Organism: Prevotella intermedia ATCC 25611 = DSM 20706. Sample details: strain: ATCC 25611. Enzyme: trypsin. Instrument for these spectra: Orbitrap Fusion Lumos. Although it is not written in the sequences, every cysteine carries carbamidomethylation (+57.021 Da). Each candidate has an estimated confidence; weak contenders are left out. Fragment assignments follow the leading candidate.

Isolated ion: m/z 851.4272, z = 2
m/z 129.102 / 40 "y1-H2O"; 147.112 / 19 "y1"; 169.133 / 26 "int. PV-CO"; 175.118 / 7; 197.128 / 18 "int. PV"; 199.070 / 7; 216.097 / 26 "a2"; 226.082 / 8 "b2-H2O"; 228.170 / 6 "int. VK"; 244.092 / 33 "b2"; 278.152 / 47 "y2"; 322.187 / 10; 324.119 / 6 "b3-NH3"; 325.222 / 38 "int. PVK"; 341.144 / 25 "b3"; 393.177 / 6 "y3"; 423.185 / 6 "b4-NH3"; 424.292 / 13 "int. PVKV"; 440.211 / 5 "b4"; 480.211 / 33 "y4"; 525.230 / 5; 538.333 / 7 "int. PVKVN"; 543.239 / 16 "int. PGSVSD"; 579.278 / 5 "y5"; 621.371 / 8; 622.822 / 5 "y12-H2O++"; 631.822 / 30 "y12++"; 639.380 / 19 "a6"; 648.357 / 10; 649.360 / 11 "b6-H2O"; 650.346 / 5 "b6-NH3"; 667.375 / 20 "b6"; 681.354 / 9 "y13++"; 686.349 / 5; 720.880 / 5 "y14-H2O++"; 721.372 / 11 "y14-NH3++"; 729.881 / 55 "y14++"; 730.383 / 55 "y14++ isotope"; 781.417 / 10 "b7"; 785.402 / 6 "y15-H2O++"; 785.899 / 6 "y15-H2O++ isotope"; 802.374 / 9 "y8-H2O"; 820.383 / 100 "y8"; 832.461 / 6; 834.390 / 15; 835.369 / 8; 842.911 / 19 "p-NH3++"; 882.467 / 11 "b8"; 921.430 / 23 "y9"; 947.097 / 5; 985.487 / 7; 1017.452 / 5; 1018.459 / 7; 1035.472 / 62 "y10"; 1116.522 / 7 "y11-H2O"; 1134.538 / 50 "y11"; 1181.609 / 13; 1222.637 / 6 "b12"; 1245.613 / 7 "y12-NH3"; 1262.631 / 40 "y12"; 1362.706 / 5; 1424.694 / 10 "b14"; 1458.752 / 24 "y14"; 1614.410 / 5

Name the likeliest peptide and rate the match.
NEPVKVNTPGSVSDMK
Probability correct: 0.99
Alternative assignments: none found

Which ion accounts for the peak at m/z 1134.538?
Peak m/z 1134.538 -> y11: the last 11 residues (VNTPGSVSDMK), charge 1+.

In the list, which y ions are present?
y1, y2, y3, y4, y5, y8, y9, y10, y11, y12, y13 and y14.